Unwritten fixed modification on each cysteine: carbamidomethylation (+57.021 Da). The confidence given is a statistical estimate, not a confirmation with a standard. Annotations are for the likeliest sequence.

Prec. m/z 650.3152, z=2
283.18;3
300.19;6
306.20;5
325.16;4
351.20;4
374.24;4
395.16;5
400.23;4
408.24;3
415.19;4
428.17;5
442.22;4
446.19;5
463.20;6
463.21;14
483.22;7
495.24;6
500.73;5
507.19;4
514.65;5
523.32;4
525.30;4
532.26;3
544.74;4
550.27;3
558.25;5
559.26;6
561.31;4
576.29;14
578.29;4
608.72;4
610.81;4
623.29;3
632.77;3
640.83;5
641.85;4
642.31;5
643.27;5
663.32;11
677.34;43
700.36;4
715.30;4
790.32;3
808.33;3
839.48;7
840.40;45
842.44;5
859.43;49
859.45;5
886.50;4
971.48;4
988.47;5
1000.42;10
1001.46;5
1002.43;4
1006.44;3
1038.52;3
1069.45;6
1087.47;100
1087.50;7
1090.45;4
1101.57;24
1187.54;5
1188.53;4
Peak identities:
y3 +QCR	463.21
y4 +L	576.29
y5 +T	677.34
y6 +Y	840.40
y7 +C	1000.42
y7²⁺	500.73
y8 +S	1087.47
b3 +LVS	300.19
b5 +CY	623.29
y3-NH3	446.19
y4-NH3	559.26
y8-H2O	1069.45
Possible sequences:
- LVSCYTLQCR (almost certain, 99%)
Mods: only the fixed ones | Chemical formula: C54H90N16O17S2 | Precursor error: +3.6 ppm | Residues the ladder does not order: L1-V2, Q8-R10

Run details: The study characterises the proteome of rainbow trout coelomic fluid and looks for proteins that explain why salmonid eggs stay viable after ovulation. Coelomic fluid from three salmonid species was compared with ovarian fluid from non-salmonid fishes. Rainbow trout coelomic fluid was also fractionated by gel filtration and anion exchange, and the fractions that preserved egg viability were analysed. Cleaved with trypsin. Spectrometer: timsTOF Pro.